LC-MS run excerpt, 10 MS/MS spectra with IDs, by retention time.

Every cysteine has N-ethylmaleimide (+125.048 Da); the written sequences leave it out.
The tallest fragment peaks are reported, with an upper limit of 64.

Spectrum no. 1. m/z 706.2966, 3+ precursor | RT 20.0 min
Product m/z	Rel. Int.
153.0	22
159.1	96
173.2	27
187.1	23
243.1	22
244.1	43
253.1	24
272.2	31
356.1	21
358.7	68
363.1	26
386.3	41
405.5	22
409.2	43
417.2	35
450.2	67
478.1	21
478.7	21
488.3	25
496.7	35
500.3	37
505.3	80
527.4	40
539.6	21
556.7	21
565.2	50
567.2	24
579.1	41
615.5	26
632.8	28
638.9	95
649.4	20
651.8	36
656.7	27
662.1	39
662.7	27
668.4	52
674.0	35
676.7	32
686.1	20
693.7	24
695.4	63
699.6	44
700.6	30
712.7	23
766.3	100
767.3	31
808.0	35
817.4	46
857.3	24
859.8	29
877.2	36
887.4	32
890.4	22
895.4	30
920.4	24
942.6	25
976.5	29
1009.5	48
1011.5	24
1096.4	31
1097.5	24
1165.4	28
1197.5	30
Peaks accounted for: {"766.3": "y8", "159.1": "a2", "505.3": "y10 2+", "450.2": "y4", "695.4": "y7", "1009.5": "y10", "676.7": "b14 2+", "767.3": "y8 M+1", "1096.4": "y11", "895.4": "y9", "1197.5": "y12", "363.1": "y3", "920.4": "b10", "1097.5": "y11 M+1", "187.1": "b2"}
Leading candidate: DAPSSSSSNSTSNEASGTSSEK [90%]
Species: Homo sapiens

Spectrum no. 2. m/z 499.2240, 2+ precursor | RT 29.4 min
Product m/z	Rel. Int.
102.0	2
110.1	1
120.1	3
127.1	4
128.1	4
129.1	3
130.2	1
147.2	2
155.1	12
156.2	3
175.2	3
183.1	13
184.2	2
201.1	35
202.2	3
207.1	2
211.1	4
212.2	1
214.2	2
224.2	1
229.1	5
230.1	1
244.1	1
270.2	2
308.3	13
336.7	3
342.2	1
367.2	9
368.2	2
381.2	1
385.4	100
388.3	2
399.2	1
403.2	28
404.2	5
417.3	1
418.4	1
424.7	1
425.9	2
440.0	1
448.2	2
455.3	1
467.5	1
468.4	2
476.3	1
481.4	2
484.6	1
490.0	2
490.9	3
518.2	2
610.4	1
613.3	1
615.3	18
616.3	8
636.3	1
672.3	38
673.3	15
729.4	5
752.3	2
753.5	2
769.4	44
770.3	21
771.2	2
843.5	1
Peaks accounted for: {"385.4": "y6 2+", "769.4": "y6", "672.3": "y5", "201.1": "a2", "403.2": "y2", "770.3": "y6 M+1", "615.3": "y4", "673.3": "y5 M+1", "308.3": "b3-H2O or y4 2+", "616.3": "y4 M+1", "229.1": "b2", "404.2": "y2 M+1", "211.1": "b2-H2O", "336.7": "y5 2+", "175.2": "y1", "102.0": "a1", "752.3": "y6-NH3", "518.2": "y3"}
Leading candidate: EVPGPDCR [99%]
Species: Homo sapiens

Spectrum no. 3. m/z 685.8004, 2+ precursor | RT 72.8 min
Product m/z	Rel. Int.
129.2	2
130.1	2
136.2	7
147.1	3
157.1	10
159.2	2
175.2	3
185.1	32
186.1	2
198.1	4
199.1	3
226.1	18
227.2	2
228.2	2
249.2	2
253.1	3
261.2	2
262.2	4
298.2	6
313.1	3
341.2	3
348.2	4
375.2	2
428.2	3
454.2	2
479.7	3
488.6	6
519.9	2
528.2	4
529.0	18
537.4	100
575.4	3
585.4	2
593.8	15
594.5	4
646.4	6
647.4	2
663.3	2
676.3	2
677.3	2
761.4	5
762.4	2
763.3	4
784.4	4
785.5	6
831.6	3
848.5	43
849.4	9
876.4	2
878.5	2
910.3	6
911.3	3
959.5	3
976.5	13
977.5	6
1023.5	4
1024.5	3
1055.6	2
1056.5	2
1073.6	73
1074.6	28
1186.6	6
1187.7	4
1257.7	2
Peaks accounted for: {"185.1": "b2", "593.8": "y9 2+", "157.1": "a2", "136.2": "imm Y", "910.3": "y7", "1186.6": "y9", "1023.5": "y8", "262.2": "y2", "763.3": "y6", "348.2": "b3", "1187.7": "y9 M+1", "1024.5": "y8 M+1", "911.3": "y7 M+1", "147.1": "y1", "676.3": "y5", "130.1": "y1-NH3", "129.2": "y1-H2O"}
Leading candidate: SPYLFSCGEDK [85%] / anything else [15%]

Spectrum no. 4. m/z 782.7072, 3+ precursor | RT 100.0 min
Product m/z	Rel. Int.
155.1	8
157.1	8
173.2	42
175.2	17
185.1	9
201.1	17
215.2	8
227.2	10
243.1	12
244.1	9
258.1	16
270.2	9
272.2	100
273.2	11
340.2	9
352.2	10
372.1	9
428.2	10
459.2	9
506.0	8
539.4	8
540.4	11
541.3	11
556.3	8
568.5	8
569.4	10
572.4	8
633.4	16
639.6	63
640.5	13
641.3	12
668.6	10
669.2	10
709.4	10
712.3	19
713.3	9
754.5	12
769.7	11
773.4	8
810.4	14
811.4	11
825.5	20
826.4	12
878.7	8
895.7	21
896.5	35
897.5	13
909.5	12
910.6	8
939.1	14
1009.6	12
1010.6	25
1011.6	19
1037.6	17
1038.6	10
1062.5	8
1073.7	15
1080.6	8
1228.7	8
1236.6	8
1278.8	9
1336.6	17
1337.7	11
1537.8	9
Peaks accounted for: {"272.2": "y2", "173.2": "a2", "896.5": "b9", "175.2": "y1", "201.1": "b2", "258.1": "b3", "1073.7": "y19 2+", "897.5": "b9 M+1", "1009.6": "y17 2+", "754.5": "y13 2+", "157.1": "y1-H2O", "878.7": "y15 2+", "1062.5": "y9"}
Leading candidate: SLGADFTFGFIQVM(ox)DGEKDPR [90%]
Species: Homo sapiens

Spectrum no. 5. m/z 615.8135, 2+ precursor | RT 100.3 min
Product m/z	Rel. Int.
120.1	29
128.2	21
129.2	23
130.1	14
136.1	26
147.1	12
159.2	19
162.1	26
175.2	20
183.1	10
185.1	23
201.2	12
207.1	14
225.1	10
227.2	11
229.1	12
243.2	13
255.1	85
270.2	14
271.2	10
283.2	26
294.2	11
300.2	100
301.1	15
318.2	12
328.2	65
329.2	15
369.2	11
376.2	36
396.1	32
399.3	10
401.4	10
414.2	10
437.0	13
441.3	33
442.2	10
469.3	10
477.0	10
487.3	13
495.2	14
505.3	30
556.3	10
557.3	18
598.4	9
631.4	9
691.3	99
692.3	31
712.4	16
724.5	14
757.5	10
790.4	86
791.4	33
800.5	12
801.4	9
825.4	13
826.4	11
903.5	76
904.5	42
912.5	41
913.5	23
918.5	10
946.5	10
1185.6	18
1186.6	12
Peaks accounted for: {"300.2": "a2", "691.3": "y6", "790.4": "y7", "903.5": "y8", "328.2": "b2", "904.5": "y8 M+1", "912.5": "b7", "376.2": "y4", "791.4": "y7 M+1", "441.3": "b3", "396.1": "y7 2+", "692.3": "y6 M+1", "505.3": "y5", "913.5": "b7 M+1", "129.2": "y1-H2O", "159.2": "imm W", "487.3": "y5-H2O", "201.2": "a1 or y2-NH3", "147.1": "y1", "442.2": "b3 M+1"}
Leading candidate: CVLVWEGTAK [99%]

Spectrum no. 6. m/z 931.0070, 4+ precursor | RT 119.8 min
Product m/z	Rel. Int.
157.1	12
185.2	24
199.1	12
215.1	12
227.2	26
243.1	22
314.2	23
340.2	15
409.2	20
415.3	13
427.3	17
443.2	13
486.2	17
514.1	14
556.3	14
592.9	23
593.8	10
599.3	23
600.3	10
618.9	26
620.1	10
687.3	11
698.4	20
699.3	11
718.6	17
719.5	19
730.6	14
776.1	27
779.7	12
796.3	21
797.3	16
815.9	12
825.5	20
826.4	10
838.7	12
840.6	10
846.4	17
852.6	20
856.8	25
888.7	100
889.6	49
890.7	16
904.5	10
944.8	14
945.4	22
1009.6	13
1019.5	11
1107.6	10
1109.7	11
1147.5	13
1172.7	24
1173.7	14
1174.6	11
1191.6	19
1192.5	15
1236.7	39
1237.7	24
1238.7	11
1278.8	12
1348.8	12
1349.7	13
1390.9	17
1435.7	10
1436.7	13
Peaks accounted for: {"888.7": "y16 2+", "1236.7": "y11", "618.9": "y11 2+", "1237.7": "y11 M+1", "185.2": "b2", "592.9": "y16 3+", "314.2": "b3", "409.2": "b4-H2O", "852.6": "b15 2+", "427.3": "b4", "556.3": "b5", "1009.6": "y18 2+", "1436.7": "y13", "1349.7": "y12", "1348.8": "b12", "157.1": "a2", "687.3": "b6", "1107.6": "b10"}
Leading candidate: IAELEMGLLHLQQNIEIPEISLPIHPM(ox)ITNVAK [99%]
Species: Homo sapiens

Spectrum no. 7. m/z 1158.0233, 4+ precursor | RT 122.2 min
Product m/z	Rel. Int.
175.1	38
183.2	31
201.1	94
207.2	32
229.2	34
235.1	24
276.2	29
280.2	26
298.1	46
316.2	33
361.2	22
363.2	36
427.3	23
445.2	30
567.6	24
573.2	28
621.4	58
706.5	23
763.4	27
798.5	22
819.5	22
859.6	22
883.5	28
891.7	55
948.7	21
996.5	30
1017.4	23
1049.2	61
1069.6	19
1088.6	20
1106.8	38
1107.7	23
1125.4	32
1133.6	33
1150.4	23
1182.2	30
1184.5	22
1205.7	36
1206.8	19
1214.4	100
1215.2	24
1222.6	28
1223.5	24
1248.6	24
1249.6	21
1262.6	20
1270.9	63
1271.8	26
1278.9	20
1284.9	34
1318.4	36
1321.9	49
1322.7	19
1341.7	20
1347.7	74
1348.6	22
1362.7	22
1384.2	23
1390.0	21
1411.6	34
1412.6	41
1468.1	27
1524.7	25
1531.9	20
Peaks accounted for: {"1214.4": "y20 2+", "201.1": "a2", "1270.9": "y21 2+", "1049.2": "y17 2+", "621.4": "y5", "891.7": "y14 2+", "298.1": "b3-H2O", "1106.8": "y18 2+", "175.1": "y1", "1318.4": "y33 3+", "229.2": "b2", "1411.6": "y11", "316.2": "b3", "1133.6": "y9", "445.2": "b4-H2O", "996.5": "y8", "573.2": "b5-H2O", "1222.6": "y30 3+", "883.5": "y7", "1524.7": "y12", "1248.6": "y10", "567.6": "y9 2+", "706.5": "y11 2+", "798.5": "y13 2+", "361.2": "y3", "1249.6": "y10 M+1", "1390.0": "y35 3+"}
Leading candidate: EVSFQSTGESEWKDTNYTLNTDSLDWALYDHLM(ox)DFLADR [99%]
Species: Homo sapiens

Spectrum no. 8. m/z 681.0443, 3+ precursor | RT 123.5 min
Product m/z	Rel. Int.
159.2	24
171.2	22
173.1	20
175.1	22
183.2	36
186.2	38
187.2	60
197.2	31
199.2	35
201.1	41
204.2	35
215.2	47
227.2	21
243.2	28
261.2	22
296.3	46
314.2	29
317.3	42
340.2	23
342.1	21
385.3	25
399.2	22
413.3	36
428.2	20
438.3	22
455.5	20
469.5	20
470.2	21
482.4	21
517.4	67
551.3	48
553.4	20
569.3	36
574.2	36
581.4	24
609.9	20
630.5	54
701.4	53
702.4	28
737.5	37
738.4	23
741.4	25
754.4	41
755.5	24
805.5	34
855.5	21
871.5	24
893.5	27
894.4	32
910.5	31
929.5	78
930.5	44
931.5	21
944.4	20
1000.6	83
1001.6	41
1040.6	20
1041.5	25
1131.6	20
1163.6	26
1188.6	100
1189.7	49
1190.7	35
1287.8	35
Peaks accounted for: {"1188.6": "y11", "1000.6": "y9", "929.5": "y8", "517.4": "y5", "187.2": "a2", "630.5": "y6", "701.4": "y7", "1189.7": "y11 M+1", "215.2": "b2", "930.5": "y8 M+1", "317.3": "y3", "1001.6": "y9 M+1", "754.4": "b8", "186.2": "y2-H2O", "569.3": "b6", "413.3": "b4", "204.2": "y2", "1287.8": "y12", "197.2": "b2-H2O", "910.5": "b10", "314.2": "b3", "702.4": "y7 M+1", "893.5": "b10-NH3", "385.3": "a4", "1041.5": "b11", "159.2": "y3 2+", "755.5": "b8 M+1", "470.2": "b5", "855.5": "y17-H2O 2+", "1131.6": "y10"}
Leading candidate: ITVVGVGQVGMACAISILGK [99%]

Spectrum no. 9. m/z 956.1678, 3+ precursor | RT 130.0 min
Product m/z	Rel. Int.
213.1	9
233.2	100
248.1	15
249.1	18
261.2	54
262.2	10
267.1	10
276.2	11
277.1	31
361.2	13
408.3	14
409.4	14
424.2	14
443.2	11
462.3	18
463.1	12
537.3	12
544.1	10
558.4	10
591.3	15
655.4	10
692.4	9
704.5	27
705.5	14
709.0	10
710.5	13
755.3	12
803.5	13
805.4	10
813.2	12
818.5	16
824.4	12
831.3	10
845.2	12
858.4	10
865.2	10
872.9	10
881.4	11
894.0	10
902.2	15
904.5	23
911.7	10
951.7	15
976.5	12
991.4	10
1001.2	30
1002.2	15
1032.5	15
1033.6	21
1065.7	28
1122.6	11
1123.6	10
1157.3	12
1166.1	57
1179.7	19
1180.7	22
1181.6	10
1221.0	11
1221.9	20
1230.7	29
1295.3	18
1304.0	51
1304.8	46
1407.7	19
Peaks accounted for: {"233.2": "a2", "1166.1": "y21 2+", "261.2": "b2", "1304.0": "y23 2+", "1001.2": "y18 2+", "1065.7": "y19 2+ or b9", "704.5": "y6 or y12 2+", "904.5": "y8", "1407.7": "y12", "1179.7": "y10", "462.3": "y4", "1032.5": "y9 or b18 2+", "591.3": "y5", "248.1": "y2", "408.3": "b3", "803.5": "y7", "361.2": "y3", "537.3": "b4", "1122.6": "b10", "872.9": "y15 2+"}
Leading candidate: LFFESLEAQGSHLDIFQTVLETITK [99%]
Species: Homo sapiens

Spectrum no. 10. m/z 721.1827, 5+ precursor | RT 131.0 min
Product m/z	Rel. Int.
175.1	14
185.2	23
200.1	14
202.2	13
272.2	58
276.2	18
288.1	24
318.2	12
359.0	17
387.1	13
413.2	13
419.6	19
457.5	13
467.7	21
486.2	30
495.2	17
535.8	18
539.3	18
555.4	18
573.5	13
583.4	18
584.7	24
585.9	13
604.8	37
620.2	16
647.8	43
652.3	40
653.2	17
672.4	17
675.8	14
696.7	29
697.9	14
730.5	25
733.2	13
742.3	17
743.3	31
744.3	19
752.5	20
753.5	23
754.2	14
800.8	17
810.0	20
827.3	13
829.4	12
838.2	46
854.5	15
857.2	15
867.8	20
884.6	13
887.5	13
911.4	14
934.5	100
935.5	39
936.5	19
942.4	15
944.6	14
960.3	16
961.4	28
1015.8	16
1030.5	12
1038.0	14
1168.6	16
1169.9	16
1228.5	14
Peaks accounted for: {"934.5": "y7", "647.8": "y10 2+", "652.3": "b6", "935.5": "y7 M+1", "753.5": "y12 2+", "867.8": "y14 2+", "810.0": "y13 2+", "653.2": "b6 M+1", "1168.6": "b11", "854.5": "b8", "175.1": "y1", "1030.5": "y8-NH3"}
Leading candidate: LPENVVAMSNLSEAVQDADLLVFVIPHQFIHR [90%]
Species: Homo sapiens

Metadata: Species in the dataset: Homo sapiens and Mus musculus. The study asks whether disrupting selenocysteine metabolism upstream of GPX4 drives oxidative cell death, measuring protein S-cysteinylation. PSTK-knockout human HT-1080 cells and Txnrd1-knockout mouse Pfa1 cells were treated with or without buthionine sulfoximine to deplete glutathione, in the presence of liproxstatin-1, and cysteinylated, NEM-capped and unmodified cysteines were quantified in the same run. Sample details: extract: in-gel tryptic digest. Protease for the digest: trypsin. Spectra were recorded on Orbitrap Fusion Lumos using HCD fragmentation. Fragments were measured at unit resolution, so match them within 0.5 m/z.